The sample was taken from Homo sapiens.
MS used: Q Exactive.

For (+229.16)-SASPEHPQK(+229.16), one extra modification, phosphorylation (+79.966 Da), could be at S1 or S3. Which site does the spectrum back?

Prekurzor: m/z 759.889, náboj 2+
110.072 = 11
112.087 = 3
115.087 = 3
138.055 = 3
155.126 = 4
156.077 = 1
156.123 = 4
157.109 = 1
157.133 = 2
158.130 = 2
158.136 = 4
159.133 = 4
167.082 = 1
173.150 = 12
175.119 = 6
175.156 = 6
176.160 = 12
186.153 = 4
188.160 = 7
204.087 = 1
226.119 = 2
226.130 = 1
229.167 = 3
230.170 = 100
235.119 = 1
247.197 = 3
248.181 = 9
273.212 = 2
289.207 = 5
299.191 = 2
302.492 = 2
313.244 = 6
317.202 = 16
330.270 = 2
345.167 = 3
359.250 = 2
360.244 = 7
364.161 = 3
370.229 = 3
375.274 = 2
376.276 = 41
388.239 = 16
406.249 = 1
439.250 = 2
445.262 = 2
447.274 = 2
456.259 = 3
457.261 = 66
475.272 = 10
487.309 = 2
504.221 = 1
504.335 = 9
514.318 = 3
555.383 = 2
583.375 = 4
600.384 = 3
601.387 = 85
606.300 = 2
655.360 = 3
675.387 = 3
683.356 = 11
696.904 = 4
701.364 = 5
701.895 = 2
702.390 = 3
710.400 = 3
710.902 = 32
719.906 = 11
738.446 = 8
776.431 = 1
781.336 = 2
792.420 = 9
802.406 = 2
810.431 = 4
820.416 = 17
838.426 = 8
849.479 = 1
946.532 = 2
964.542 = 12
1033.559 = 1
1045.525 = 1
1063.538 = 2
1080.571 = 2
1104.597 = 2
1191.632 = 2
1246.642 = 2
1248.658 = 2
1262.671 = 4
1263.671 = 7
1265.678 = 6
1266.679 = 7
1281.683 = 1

Modification site S3, peptide (+229.16)-SAS(+79.97)PEHPQK(+229.16). b1+ at 317.202 and b2+ at 388.239: consistent with S3, not with S1.

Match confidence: near certain, 99%
Fragment annotation:
- 230.170: intact tag
- 601.387: y3+
- 457.261: b3-H3PO4+
- 376.276: y1+
- 710.902: precursor-H3PO4++
- 820.416: b6-H3PO4+
- 317.202: b1+
- 388.239: b2+
- 964.542: y6+
- 110.072: immonium H
- 683.356: b5-H3PO4+
- 504.335: y2+
- 738.446: y4+
- 360.244: a2+
- 289.207: a1+
- 583.375: y3-H2O+
- 370.229: b2-H2O+
- 364.161: PEH internal
- 487.309: y2-NH3+
- 226.119: PQ internal
- 1104.597: y8-H3PO4+
- 946.532: y6-H2O+
- 781.336: b5+
- 359.250: y1-NH3+
- 1045.525: b8-H3PO4+
- 1033.559: y7-H3PO4+
- 235.119: HP internal
- 849.479: y5-H2O+